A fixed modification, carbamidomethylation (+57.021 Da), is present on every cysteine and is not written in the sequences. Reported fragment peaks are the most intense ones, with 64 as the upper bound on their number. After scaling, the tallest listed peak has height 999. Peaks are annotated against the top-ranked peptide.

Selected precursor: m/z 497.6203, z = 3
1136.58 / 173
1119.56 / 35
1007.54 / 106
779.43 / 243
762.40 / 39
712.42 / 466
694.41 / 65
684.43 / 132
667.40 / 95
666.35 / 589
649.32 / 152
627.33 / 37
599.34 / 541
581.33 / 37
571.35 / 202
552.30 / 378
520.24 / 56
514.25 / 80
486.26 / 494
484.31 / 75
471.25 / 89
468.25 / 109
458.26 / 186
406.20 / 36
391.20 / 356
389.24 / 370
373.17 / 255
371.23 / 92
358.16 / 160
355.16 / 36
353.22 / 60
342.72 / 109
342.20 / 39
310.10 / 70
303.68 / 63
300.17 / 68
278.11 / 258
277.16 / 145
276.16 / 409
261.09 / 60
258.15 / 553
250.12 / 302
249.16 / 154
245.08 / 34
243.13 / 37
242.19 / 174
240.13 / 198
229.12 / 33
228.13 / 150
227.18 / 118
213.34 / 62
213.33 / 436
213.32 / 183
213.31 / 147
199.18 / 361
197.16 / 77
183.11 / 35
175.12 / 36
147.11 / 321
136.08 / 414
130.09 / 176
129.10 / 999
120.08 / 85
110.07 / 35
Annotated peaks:
129.10 → y1-H2O
130.09 → y1-NH3
136.08 → imm Y
147.11 → y1
199.18 → a2
227.18 → b2
228.13 → internal LN
229.12 → internal DI
242.19 → internal LK
243.13 → internal LE
245.08 → internal ED
249.16 → internal YL-CO
250.12 → internal NY-CO
258.15 → y2-H2O
276.16 → y2
277.16 → internal YL
278.11 → internal NY
300.17 → b5(2+)
342.20 → internal DIL
355.16 → internal KED-H2O
358.16 → internal EDI
371.23 → y3-H2O
373.17 → internal KED
389.24 → y3
391.20 → internal LNY
406.20 → internal YLE
471.25 → internal EDIL
484.31 → b4
486.26 → internal LKED
520.24 → internal NYLE
552.30 → y4
571.35 → a5
581.33 → b5-H2O
599.34 → b5
649.32 → y5-NH3
666.35 → y5
684.43 → a6
694.41 → b6-H2O
712.42 → b6
762.40 → y6-NH3
779.43 → y6
1007.54 → y8
1119.56 → y9-NH3
1136.58 → y9
Peptide matches:
- ILKEDILNYLEK (prob. 99%)
Formula: C69H115N15O21; Precursor mass error: -0.1 ppm; Share of listed intensity explained: 82%; Bonds covered: 10 of 11; Taxon: Homo sapiens; Precursor neutral mass: 1489.839 Da; Residues the ladder does not order: none

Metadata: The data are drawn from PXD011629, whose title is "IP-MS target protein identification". Monoclonal antibodies were used to immunoprecipitate their target proteins from cell culture extracts, maize or zebrafish tissue lysates. The specific bands, identified by comparison with a negative antibody control on SDS-PAGE and Western blot, were excised and analysed by LC-MS/MS to identify the antigen. Sample details: material: SDS-PAGE gel band of immunoprecipitate; treatment: immunoprecipitation with monoclonal antibody; extract: antibody pull-down, in-gel digest. Peptides were produced with trypsin as the protease. Fragmented using HCD.